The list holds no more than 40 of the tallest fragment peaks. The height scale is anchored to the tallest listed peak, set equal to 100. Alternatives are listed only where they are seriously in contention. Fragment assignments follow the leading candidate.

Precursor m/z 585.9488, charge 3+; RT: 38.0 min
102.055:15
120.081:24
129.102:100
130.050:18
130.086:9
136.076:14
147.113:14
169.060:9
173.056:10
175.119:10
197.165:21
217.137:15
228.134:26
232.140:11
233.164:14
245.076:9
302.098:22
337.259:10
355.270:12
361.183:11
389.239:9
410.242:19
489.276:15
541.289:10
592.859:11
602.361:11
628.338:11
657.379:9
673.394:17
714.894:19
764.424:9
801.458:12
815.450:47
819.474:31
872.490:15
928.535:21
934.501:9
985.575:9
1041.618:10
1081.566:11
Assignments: a1 102.06, F immonium 120.08, y1-H2O 129.10, b1 130.05, y1-NH3 130.09, y1 147.11, b2-H2O 169.06, b3 302.10, y7²⁺ 410.24, y9²⁺ 541.29, y7-H2O 801.46, y7 819.47, y8 934.50, y9 1081.57
Possible sequences:
1. (ac)-SGDEMIFDPTMSKKK - 90%
Modified residues: acetylation on the N-terminus | Formula: C75H122N18O26S2 | Calculated mass: 1754.8219 Da | Share of listed intensity explained: 45% | Bonds covered: 6 of 14 | Order not fixed by the main ion series: G2-D3, E4-I6, P9-K14

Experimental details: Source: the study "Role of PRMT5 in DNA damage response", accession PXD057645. Material from Homo sapiens was analysed. Protein reduced with 5 mM TCEP, alkylated with 50 mM iodoacetamide, trypsin digested (1:50, 16 h, 37 °C), C18 desalted, resuspended in 2% acetonitrile/0.1% formic acid; LC-MS/MS on Orbitrap Exploris 240. The protease used was trypsin. Spectra were recorded on Orbitrap Exploris 240 using HCD fragmentation.